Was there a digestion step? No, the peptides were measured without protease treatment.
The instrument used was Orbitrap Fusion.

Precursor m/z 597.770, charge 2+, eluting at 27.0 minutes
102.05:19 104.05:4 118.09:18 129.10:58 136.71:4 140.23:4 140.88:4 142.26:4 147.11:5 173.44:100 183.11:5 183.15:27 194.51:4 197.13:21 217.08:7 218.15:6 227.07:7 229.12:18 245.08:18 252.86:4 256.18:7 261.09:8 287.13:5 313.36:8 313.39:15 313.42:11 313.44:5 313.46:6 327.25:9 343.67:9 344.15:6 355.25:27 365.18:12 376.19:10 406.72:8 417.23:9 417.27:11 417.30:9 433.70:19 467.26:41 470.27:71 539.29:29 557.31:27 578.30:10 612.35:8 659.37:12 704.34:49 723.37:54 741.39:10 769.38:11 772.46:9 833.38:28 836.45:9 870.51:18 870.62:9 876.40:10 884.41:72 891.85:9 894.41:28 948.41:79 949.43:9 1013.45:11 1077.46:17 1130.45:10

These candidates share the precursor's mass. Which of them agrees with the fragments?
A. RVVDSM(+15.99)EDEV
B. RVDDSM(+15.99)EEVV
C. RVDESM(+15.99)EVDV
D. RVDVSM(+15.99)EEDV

RVVDSM(+15.99)EDEV, candidate A. Ion matches (b and y): 9 for A, 4 for B, 3 for C and 7 for D.

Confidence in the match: firm, 99%
Ions assigned:
m/z 102.05: immonium E
m/z 104.05: immonium M
m/z 118.09: y1
m/z 229.12: y2-18
m/z 256.18: b2
m/z 327.25: a3
m/z 343.67: b6-18(2+)
m/z 344.15: y3-18
m/z 355.25: b3
m/z 470.27: b4
m/z 539.29: b5-18
m/z 557.31: b5
m/z 704.34: b6
m/z 769.38: b7-64
m/z 833.38: b7
m/z 884.41: b8-64
m/z 948.41: b8
m/z 1013.45: b9-64
m/z 1077.46: b9